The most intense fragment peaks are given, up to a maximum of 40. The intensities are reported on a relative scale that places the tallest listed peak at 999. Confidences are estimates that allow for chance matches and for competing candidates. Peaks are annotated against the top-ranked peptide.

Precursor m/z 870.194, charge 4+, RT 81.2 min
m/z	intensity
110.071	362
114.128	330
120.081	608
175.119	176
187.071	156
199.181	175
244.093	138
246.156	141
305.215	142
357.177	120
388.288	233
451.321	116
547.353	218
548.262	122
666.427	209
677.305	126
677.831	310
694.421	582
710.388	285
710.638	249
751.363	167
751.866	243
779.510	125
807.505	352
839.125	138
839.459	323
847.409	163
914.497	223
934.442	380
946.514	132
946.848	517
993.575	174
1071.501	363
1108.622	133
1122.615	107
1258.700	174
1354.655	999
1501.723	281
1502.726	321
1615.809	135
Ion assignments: 175.12 is y1 +R, 246.16 is y2 +A, 548.26 is y5 +AAC(cam), 677.31 is y6 +E, 847.41 is y8 +AV, 934.44 is y9 +S, 1071.50 is y10 +H, 1354.66 is y13 +PSV, 677.83 is y13²⁺, 1501.72 is y14 +F, 751.36 is y14²⁺, 547.35 is b3 +K(tmtpro)GG, 694.42 is b4 +F, 807.51 is b5 +L, 993.58 is b7 +GE, 1122.62 is b8 +E, 666.43 is a4, 779.51 is a5, 187.07 is int GE, 244.09 is int EN, 357.18 is int NEL, 110.07 is imm. H, 120.08 is imm. F, 305.22 is tag ion, 751.87 is y14²⁺ 13C, 1502.73 is y14 13C
Assignment: K(tmtpro)GGFLGEEQGAENELLFPSVHSAVEAAC(cam)AR
Certainty: likely
Competing matches: (tmtpro)-KGGFLGEEQGAENELLFPSVHSAVEAAC(cam)AR [long shot]
Source protein: Sulfate anion transporter 1 (Slc26a1, P58735)
Protein positions: 664-693
Measured neutral mass: 3476.747 Da

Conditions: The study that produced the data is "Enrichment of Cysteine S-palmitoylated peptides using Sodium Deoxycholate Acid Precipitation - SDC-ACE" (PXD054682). The study's record names Acyrthosiphon pisum and Mus musculus. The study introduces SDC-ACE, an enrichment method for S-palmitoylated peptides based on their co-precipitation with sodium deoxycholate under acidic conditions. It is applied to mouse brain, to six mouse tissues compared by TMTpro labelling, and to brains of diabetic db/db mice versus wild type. Sample conditions: material: tissue membrane protein fraction (pooled TMT mix of six tissues); tmt channels: kidney, heart, brain, liver, brown adipose tissue, white adipose tissue (2 replicates each), tissue mixture; extract: SDC-ACE enriched de-palmitoylated peptides; method: TMTpro labelling, high pH RP fractionation, Orbitrap Exploris 480, HCD; fraction: high pH fraction 04. Protease used: trypsin. Fragmentation was carried out by HCD.